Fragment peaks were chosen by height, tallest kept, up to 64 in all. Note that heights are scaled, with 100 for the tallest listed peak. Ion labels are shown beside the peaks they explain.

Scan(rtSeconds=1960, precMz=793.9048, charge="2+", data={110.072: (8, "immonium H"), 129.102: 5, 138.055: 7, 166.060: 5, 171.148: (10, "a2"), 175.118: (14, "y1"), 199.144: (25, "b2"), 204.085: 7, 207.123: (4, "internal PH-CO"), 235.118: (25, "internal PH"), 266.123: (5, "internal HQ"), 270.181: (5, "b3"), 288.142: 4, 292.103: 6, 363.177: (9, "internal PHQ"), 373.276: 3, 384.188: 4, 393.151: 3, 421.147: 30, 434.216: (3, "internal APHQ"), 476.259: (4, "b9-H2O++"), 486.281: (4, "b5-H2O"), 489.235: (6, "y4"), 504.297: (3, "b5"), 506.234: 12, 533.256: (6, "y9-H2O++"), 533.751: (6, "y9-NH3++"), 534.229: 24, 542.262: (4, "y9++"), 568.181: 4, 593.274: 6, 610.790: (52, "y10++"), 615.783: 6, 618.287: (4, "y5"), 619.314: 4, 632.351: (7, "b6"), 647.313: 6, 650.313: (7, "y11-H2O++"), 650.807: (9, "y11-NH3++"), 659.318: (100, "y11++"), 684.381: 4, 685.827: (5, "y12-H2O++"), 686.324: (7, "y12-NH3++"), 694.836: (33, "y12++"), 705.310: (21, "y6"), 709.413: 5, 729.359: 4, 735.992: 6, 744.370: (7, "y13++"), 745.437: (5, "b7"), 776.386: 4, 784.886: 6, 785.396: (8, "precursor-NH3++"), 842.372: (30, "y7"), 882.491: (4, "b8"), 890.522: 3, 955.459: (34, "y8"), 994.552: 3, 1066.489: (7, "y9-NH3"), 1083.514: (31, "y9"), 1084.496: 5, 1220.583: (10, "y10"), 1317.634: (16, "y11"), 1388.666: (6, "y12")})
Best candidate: VVAPHQLHSEANER
Match probability: 99%
Also possible: nothing close
Modifications: none | Elemental formula: C67H107N23O22 | Intensity explained: 76% | Species: Mus musculus | Measured neutral mass: 1585.795 Da

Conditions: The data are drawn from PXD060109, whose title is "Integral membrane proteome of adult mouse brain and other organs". Organism(s): Mus musculus. Digestion enzyme: trypsin.